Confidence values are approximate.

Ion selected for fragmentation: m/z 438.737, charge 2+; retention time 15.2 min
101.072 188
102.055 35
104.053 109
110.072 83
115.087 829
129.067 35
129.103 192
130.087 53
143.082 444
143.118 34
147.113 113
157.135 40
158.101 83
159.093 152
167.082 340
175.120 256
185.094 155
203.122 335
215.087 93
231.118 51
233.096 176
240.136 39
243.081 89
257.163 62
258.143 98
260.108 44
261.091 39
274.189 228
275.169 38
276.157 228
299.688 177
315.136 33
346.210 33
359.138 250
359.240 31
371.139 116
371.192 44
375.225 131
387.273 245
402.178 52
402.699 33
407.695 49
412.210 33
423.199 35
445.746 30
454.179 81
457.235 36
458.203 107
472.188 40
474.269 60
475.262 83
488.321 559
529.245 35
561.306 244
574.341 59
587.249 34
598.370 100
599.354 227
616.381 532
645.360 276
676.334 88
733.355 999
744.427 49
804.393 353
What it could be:
  EMQTLVR: 99%
Intensity explained: 32%; From protein: HMGL-like domain protein (DVU_0398, Q72F17); Protein positions: 437-443
Identified fragments:
101.072	imm(Q)
102.055	a1
104.053	imm(M)
175.120	y1
233.096	a2
243.081	b2-H2O
257.163	y2-NH3
261.091	b2
274.189	y2
299.688	y5-H2O²⁺
371.139	b3-H2O
387.273	y3
472.188	b4-H2O
488.321	y4
598.370	y5-H2O
599.354	y5-NH3
616.381	y5
Looks chimeric with: AAGDWVEK (2+), giving b2 143.082, y1 147.113, y2 276.157, y3 375.225, y4 561.306, y5 676.334, y6 733.355, y7 804.393

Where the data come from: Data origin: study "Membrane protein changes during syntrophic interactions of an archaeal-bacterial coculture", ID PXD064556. Species listed for the study: Nitratidesulfovibrio vulgaris str. Hildenborough and Methanococcus maripaludis S2. Sample conditions: material: whole cells; medium: CCMA medium, anaerobic, 37 °C; time: stationary phase. enzyme=trypsin. Fragment spectra were generated by HCD and measured on Orbitrap Exploris 480.